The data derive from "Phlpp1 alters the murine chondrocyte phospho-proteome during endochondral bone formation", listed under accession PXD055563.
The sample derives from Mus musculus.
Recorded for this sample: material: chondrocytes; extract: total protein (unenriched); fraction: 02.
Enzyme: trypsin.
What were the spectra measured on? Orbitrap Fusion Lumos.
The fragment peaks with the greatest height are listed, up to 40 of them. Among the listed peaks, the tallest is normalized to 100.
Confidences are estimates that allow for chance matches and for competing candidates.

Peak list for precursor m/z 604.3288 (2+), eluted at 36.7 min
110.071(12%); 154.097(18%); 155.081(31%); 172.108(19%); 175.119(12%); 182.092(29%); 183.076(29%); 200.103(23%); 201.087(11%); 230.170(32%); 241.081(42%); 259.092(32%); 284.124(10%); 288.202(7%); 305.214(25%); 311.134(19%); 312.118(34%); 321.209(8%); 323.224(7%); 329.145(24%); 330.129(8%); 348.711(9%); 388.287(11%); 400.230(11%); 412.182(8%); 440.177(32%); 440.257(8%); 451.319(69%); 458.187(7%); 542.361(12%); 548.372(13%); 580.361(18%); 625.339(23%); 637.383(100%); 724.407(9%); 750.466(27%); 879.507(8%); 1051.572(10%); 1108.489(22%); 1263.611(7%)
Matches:
- QAEEIGEK[TMTpro], high, 99%
Mods: a TMTpro tag on K8 | Backbone bonds with an ion: 6 of 7 | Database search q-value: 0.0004 | Protein: Plectin (Plec, Q9QXS1) | Observed mass: 1206.643 Da
Explained peaks: 172.108 a2 | 182.092 b2-H2O | 183.076 b2-NH3 | 200.103 b2 | 201.087 int AE | 241.081 int EE-H2O | 259.092 int EE | 305.214 cleaved tag | 311.134 b3-H2O | 312.118 b3-NH3 | 329.145 b3 | 330.129 int AEE | 440.177 b4-H2O | 440.257 y5++ | 451.319 y1 | 458.187 b4 | 580.361 y2 | 637.383 y3 | 750.466 y4 | 879.507 y5